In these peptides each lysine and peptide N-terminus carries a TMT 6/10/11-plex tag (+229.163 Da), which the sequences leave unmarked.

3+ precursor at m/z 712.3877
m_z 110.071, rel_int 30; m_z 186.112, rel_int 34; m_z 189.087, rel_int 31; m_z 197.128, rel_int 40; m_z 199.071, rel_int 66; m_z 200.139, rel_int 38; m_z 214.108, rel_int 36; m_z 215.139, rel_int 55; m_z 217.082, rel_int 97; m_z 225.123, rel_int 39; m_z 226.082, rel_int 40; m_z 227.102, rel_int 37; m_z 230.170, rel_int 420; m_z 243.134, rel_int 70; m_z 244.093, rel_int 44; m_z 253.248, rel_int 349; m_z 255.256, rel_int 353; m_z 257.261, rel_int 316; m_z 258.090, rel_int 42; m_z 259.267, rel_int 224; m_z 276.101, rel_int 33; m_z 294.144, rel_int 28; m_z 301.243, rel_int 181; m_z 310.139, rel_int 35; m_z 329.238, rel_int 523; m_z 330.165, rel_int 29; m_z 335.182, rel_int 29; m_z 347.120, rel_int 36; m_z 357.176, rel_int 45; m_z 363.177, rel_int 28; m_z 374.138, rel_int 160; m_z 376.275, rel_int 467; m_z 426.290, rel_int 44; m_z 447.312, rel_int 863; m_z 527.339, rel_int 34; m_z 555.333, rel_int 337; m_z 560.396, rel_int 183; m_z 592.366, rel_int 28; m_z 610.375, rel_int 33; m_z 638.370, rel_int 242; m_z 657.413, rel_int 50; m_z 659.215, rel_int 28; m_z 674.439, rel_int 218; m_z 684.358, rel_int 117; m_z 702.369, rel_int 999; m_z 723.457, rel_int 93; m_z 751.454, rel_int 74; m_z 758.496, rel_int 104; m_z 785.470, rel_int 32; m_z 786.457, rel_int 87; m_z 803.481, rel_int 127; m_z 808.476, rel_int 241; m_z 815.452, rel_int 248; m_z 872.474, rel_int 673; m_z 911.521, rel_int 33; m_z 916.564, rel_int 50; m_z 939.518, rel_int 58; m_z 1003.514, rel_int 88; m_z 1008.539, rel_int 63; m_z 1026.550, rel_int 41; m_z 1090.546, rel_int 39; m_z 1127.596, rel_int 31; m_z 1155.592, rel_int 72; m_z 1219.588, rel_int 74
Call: VPEM(ox)IGMSELENLAK (firm, 99%)
Calculated monoisotopic mass: 2134.1420 Da | Precursor mass error: -0.3 ppm | Share of listed intensity explained: 79% | Bond coverage: 14 of 14 | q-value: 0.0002 | Protein: Oil body-associated protein 2A (KIW84_015179, A0A9D5BQ22) | Residues: 134-148 | Observed mass: 2134.141 Da
Marked peaks: y1 (376.28); y2 (447.31); y3 (560.40); y4 (674.44); y5 (803.48); y6 (916.56); b1 (329.24); b2 (426.29); b3 (555.33); b4 (702.37); b5 (815.45); b6 (872.47); b7 (1003.51); b8 (1090.55); b9 (1219.59); y4-NH3 (657.41); y5-H2O (785.47); y5-NH3 (786.46); b4-CH4SO (638.37); b4-H2O (684.36); b5-CH4SO (751.45); b6-CH4SO (808.48); b7-CH4SO (939.52); b8-CH4SO (1026.55); b9-CH4SO (1155.59); a1 (301.24); a3 (527.34); SE-CO internal (189.09); SE-H2O internal (199.07); EL-CO internal (215.14); SE internal (217.08); EL-H2O internal (225.12); EN-H2O internal (226.08); PE internal (227.10); EL internal (243.13); EN internal (244.09); GMS-H2O internal (258.09); GMS internal (276.10); SEL internal (330.17); LEN internal (357.18); PEM(ox) internal (374.14); whole tag (230.17)

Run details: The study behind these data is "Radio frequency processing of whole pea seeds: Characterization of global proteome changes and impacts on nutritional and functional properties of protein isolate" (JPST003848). In terms of species, the sample is from Lathyrus oleraceus subsp. oleraceus. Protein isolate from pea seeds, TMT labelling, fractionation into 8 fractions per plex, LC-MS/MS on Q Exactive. Sample details: material: seed protein isolate. Cleavage enzyme: trypsin. Analysis was carried out on Q Exactive.